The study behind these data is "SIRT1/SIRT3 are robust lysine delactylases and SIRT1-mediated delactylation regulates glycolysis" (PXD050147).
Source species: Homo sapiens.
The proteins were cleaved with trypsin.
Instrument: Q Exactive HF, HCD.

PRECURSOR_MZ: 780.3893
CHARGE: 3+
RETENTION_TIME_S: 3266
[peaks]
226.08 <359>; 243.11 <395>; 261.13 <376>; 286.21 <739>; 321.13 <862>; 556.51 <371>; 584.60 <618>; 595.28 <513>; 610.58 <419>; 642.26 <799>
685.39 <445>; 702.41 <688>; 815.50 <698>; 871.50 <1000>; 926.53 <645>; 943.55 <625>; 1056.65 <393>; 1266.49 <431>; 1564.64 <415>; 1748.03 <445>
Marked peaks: 702.41 is y5; 815.50 is y6 +I; 943.55 is y7 +Q; 1056.65 is y8 +I; 595.28 is b5; 642.26 is b11²⁺; 685.39 is y5-NH3; 926.53 is y7-NH3; 1266.49 is b11-NH3; 243.11 is internal QN
Peptide: VTQHESDNENEIQIQNK[Lactyl]LK [uncertain, 40%]; or something else [uncertain, 60%]